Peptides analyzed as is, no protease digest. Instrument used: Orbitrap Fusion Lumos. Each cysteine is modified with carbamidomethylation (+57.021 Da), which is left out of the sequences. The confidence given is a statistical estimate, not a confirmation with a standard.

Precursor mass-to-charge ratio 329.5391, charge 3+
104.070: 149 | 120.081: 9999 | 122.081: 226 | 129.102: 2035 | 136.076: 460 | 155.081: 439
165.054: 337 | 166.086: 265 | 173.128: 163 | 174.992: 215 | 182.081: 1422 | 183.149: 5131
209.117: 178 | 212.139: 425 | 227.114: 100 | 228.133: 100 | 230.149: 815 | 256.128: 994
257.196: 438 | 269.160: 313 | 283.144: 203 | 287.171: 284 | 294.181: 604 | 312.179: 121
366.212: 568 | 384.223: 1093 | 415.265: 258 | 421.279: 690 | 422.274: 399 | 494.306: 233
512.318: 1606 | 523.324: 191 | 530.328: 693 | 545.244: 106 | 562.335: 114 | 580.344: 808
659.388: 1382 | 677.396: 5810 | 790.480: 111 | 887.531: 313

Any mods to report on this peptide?
No, none to report.

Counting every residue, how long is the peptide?
Number of residues: 9.

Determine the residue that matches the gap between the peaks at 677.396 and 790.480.
gap=113.084; residue=leucine or isoleucine (L/I); residue mass=113.084

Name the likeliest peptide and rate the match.
VPIPGTKKF
Certainty: high

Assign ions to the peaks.
imm F	120.081
int PG	155.081
y1	166.086
int TK-H2O	212.139
int TK	230.149
int PGT	256.128
int KK	257.196
int GTK-H2O	269.160
int GTK	287.171
y2	294.181
int PGTK	384.223
int GTKK	415.265
y3	422.274
int PGTKK	512.318
y4	523.324
y5-H2O	562.335
y5	580.344
y6-H2O	659.388
y6	677.396
y7	790.480
y8	887.531

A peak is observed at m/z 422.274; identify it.
m/z 422.274 represents y3, namely the last 3 residues (KKF), charge 1+.

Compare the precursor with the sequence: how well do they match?
Error in ppm: -0.6 (calculated m/z 329.5393).